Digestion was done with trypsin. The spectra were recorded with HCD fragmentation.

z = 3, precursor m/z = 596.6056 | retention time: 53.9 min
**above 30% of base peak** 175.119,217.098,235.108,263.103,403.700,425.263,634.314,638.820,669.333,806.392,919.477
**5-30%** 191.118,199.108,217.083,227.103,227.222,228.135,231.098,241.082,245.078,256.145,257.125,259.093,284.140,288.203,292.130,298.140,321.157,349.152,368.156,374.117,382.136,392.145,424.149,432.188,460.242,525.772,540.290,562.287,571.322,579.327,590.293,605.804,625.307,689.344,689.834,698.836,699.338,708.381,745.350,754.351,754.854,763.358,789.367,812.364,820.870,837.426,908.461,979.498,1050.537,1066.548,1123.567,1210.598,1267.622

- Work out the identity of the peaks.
  806.392  y6
235.108  a2
263.103  b2
425.263  y3
669.333  y5
403.700  y6 2+
634.314  y11 2+
919.477  y7
175.119  y1
245.078  internal DE
540.290  y4
689.834  y12-H2O 2+
562.287  y9 2+
754.854  y13-H2O 2+ iso1
754.351  y13-H2O 2+
217.083  internal DE-CO
820.870  y14 2+
1123.567  y9
1267.622  y11
699.338  y12 2+ iso1
763.358  y13 2+
698.836  y12 2+
460.242  y7 2+
241.082  internal EE-H2O
605.804  y10 2+
1066.548  y8
392.145  b3
288.203  y2
231.098  internal EE-CO
349.152  internal GSGF
382.136  internal HED
1210.598  y10
259.093  internal EE
625.307  y11-H2O 2+
812.364  y14-NH3 2+
789.367  y6-NH3
292.130  internal SGF

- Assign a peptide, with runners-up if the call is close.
  FDEEGSGFIHEDHLR
How sure: secure, 99%